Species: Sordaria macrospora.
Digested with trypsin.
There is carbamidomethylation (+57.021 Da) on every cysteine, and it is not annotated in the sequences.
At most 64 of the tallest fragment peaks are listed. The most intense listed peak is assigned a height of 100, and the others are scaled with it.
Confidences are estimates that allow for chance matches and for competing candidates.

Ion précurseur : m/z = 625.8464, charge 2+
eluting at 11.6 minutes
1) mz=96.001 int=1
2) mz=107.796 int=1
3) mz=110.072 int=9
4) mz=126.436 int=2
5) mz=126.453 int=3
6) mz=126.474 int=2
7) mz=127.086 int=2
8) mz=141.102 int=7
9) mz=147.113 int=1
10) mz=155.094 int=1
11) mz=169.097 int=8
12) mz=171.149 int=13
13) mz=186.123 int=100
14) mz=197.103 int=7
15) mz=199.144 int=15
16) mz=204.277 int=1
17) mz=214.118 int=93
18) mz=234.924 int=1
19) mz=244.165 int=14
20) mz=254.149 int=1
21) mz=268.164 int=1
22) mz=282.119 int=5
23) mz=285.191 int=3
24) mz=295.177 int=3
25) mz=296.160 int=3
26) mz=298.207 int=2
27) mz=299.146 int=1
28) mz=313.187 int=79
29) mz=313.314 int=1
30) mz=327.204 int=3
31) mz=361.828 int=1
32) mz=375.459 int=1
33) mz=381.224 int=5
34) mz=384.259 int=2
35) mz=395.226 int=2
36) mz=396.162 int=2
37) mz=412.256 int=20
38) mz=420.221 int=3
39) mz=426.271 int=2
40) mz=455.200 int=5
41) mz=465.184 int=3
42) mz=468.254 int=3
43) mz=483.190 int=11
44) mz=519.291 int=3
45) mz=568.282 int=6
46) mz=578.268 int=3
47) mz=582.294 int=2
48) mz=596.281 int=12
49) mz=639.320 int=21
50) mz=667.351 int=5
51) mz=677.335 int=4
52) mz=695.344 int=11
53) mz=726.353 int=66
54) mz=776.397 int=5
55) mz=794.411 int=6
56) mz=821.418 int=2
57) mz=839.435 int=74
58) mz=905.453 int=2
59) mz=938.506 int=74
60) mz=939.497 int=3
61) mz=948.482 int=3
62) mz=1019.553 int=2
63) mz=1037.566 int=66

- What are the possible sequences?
  NVVVLSGNSHPK [very strong]

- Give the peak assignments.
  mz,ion
147.113,y1 +K
244.165,y2 +P
381.224,y3 +H
468.254,y4 +S
582.294,y5 +N
639.320,y6 +G
726.353,y7 +S
839.435,y8 +L
420.221,y8^2+
938.506,y9 +V
1037.566,y10 +V
519.291,y10^2+
214.118,b2 +NV
313.187,b3 +V
412.256,b4 +V
821.418,y8-H2O
1019.553,y10-H2O
295.177,b3-H2O
296.160,b3-NH3
395.226,b4-NH3
186.123,a2
285.191,a3
384.259,a4
171.149,int VV-CO
199.144,int VV
396.162,int GNSH
110.072,immonium H